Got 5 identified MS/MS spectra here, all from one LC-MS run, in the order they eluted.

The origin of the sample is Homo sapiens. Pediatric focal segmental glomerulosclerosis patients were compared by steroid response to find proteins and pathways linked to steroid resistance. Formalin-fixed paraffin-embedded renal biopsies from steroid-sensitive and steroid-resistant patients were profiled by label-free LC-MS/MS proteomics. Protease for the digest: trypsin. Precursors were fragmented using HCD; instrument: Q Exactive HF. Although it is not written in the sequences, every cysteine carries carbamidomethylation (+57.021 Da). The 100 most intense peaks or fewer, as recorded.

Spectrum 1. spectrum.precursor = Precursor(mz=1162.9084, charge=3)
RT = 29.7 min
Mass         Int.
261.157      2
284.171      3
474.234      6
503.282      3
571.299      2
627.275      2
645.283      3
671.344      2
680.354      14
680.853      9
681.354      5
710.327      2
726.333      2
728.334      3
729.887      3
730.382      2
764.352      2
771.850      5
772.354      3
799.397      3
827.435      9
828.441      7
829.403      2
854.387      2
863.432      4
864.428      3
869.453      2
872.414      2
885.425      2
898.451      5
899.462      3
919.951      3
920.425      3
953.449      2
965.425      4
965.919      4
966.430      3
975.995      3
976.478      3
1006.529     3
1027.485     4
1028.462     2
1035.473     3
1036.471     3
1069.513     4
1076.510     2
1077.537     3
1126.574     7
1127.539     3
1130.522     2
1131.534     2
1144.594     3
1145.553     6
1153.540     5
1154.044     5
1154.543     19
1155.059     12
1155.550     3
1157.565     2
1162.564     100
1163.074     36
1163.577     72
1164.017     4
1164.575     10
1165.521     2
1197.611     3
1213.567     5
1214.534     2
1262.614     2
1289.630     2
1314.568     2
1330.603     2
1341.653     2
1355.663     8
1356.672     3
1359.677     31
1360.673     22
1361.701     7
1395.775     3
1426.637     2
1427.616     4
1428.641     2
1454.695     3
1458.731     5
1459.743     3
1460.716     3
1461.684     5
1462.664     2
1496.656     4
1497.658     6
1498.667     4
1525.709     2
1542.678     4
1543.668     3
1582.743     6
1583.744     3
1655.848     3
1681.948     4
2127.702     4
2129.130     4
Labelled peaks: y2 284.171 | y4 571.299 | y12-H2O^2 671.344 | y12^2 680.354 | y12^2 iso1 680.853 | y12^2 iso2 681.354 | b7 728.334 | y13^2 729.887 | b15^2 771.850 | b15^2 iso1 772.354 | y7 869.453 | b17^2 885.425 | b18^2 965.425 | b18^2 iso1 965.919 | y8 1006.529 | b10 1027.485 | y9 1077.537 | y11 1262.614 | b13 1314.568 | y12 1359.677 | y12 iso1 1360.673 | y13 1458.731 | y13 iso1 1459.743 | b15 1542.678
Peptide: IESSSSHVAEGETLDLNCVVPGQAHAQVTWHK [fairly confident, 90%]
Mods: only the fixed ones
Chemical formula: C149H232N44O51S
Calculated mass: 3485.6634 Da
Cleavages seen: 14 of 31

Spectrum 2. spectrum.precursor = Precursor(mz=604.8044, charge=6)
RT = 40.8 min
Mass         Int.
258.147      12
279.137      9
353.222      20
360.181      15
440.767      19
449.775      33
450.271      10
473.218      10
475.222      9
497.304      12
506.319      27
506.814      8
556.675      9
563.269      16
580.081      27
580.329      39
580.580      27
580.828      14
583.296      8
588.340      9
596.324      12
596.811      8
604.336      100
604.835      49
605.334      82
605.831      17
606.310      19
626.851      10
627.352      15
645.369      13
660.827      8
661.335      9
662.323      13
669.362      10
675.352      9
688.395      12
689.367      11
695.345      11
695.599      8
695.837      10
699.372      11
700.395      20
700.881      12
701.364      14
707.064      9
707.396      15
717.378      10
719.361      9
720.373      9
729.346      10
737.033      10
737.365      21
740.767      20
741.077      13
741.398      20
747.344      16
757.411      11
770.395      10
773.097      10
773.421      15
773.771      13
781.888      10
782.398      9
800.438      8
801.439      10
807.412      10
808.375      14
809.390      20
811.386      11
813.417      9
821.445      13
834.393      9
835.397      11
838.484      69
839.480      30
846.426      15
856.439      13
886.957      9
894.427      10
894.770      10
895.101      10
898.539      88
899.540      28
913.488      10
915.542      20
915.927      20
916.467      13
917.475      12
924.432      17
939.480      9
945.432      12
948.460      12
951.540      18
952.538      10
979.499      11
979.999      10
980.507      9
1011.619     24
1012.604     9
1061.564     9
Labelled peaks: y6^3 258.147 | y10^2 626.851 | y10^2 iso1 627.352 | y11^2 700.395 | b6-H2O 729.346 | y19^3 737.033 | y19^3 iso1 737.365 | b6 747.344 | y13^2 821.445 | b7 846.426 | y14^2 886.957 | y23^3 894.427 | y16^2 979.499 | y16^2 iso1 979.999 | y16^2 iso2 980.507
Peptide: TIHM[Oxidation]TFVPDEEVGGHQGMELFVQRPEFHALR [fairly confident, 90%]
Mods: oxidation on M4
Chemical formula: C161H243N45O47S2
Calculated mass: 3622.7449 Da
Cleavages seen: 10 of 30

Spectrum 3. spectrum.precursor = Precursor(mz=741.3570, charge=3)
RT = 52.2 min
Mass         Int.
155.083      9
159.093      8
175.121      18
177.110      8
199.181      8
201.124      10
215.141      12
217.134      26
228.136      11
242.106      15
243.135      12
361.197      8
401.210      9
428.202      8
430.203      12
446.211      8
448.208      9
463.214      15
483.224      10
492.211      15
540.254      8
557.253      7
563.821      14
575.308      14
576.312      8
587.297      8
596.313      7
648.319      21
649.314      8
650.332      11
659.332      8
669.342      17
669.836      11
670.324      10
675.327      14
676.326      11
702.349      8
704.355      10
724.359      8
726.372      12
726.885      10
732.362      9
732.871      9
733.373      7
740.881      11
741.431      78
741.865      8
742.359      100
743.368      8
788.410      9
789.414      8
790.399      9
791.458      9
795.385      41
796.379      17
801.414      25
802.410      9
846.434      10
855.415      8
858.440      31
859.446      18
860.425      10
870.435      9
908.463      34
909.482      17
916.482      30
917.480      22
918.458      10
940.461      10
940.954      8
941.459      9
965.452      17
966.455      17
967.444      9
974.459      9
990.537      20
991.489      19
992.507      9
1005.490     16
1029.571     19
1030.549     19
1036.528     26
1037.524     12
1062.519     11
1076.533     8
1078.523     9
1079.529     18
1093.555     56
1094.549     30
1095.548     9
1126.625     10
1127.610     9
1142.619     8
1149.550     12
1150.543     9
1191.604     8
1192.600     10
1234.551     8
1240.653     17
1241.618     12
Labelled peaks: y1 175.121 | y7^2 401.210 | y5 575.308 | y5 iso1 576.312 | y6 704.355 | y7 801.414 | y8 858.440 | y8 iso1 859.446 | y9 1005.490 | y10 1062.519 | y11 1149.550 | y11 iso1 1150.543
Peptide: SGADLNMDIGVSGFGPETAIDR [fairly confident, 90%]
Mods: none
Chemical formula: C93H148N26O35S
Calculated mass: 2221.0321 Da
Cleavages seen: 8 of 21

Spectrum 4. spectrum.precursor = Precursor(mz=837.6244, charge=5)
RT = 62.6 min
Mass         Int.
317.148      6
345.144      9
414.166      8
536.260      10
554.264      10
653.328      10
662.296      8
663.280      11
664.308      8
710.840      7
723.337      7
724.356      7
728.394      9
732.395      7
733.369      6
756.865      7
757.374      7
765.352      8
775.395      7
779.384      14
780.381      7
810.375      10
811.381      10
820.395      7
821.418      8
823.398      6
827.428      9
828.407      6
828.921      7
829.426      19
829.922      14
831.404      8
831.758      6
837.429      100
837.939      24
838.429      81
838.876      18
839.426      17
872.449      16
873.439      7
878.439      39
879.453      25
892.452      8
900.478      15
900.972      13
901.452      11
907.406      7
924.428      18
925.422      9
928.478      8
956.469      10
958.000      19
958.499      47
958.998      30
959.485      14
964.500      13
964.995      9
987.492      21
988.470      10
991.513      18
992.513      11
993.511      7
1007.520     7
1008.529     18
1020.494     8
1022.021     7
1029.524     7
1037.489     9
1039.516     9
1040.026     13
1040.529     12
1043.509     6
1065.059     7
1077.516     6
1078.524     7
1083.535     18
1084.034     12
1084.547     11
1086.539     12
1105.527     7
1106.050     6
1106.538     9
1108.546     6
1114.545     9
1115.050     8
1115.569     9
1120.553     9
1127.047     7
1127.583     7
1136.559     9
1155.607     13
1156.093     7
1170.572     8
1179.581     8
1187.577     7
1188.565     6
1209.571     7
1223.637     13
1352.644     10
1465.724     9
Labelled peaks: y6 723.337 | b14^2 756.865 | b14^2 iso1 757.374 | y7 810.375 | y7 iso1 811.381 | y8-NH3 907.406 | y8 924.428 | b27^3 959.485 | y9-NH3 1020.494 | b19-NH3^2 1029.524 | y9 1037.489 | b20^2 1086.539 | y10 1108.546 | y11 1209.571
Peptide: AALPSHVVTM[Oxidation]LDNFPTNLHPM[Oxidation]SQLSAAVTALNSESNFAR [fairly confident, 90%]
Mods: oxidation on M10 and oxidation on M21
Chemical formula: C181H287N51O59S2
Calculated mass: 4183.0467 Da
Cleavages seen: 9 of 38

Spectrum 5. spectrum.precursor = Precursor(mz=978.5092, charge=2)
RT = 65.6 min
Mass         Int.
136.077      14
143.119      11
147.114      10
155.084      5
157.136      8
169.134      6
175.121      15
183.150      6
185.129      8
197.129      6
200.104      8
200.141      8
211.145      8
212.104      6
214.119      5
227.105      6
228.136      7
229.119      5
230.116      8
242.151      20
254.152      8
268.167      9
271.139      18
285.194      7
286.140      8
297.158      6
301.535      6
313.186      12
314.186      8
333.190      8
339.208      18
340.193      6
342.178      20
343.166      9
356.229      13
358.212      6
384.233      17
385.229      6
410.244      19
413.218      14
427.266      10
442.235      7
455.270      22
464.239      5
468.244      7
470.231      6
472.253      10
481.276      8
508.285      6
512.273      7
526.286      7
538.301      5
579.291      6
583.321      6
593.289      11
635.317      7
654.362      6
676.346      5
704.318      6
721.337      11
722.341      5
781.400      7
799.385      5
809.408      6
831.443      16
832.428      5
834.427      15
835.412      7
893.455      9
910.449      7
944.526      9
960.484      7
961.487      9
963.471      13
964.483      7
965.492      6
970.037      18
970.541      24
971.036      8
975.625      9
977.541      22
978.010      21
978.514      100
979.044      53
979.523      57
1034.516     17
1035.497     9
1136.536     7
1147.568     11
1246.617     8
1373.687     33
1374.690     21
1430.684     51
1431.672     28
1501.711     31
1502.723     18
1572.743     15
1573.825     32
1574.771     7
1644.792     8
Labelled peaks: y1 147.114 | a2 157.136 | b2 185.129 | internal-GAA 200.104 | internal-AAA 214.119 | b3 242.151 | internal-GAAA 271.139 | a4 285.194 | internal-AAGP 297.158 | b4 313.186 | y2 333.190 | a5 356.229 | b5 384.233 | a6 427.266 | internal-AELQ 442.235 | b6 455.270 | y3 464.239 | b7-H2O 508.285 | b8 583.321 | y4 593.289 | y5-NH3 704.318 | y5 721.337 | y5 iso1 722.341 | b10 809.408 | y6 834.427 | y7 963.471 | y7 iso1 964.483 | y7 iso2 965.492 | y8 1034.516 | y9 1147.568 | y11 1373.687 | y11 iso1 1374.690 | y12 1430.684 | y13 1501.711 | y13 iso1 1502.723 | y14 1572.743
Peptide: ALGAAAAGPELAELQEMWK [confident, 99%]
Mods: none
Chemical formula: C87H138N22O27S
Calculated mass: 1954.9822 Da
Cleavages seen: 16 of 18